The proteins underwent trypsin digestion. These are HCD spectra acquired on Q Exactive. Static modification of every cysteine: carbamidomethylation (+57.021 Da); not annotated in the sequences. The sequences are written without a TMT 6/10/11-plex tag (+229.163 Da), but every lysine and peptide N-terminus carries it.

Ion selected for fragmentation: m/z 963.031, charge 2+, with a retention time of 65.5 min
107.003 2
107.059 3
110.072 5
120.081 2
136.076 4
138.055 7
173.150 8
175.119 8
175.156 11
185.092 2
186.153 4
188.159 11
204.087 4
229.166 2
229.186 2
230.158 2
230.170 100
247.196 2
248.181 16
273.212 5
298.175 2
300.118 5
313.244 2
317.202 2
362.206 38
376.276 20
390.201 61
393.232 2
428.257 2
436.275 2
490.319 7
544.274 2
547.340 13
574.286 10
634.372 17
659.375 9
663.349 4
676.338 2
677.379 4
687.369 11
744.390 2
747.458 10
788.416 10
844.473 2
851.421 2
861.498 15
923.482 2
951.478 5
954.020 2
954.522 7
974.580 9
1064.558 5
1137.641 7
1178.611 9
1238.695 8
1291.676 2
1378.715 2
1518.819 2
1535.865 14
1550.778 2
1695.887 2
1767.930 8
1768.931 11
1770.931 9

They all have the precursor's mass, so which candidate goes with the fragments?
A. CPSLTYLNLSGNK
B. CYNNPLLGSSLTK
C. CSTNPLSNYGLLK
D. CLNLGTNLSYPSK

A = CPSLTYLNLSGNK. b and y ion matches: 18 for A, 3 for B, 3 for C and 3 for D.

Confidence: firm
Assigned peaks: 136.076 Imm-Y | 185.092 internal PS | 230.170 intact tag | 298.175 internal PSL | 362.206 a1 | 376.276 y1 | 390.201 b1 | 490.319 y2 | 547.340 y3 | 574.286 b3 | 634.372 y4 | 659.375 a4 | 687.369 b4 | 747.458 y5 | 788.416 b5 | 844.473 y6-NH3 | 861.498 y6 | 923.482 a6 | 951.478 b6 | 954.020 p-H2O++ | 954.522 p-NH3++ | 974.580 y7 | 1064.558 b7 | 1137.641 y8 | 1178.611 b8 | 1238.695 y9 | 1378.715 b10 | 1535.865 y12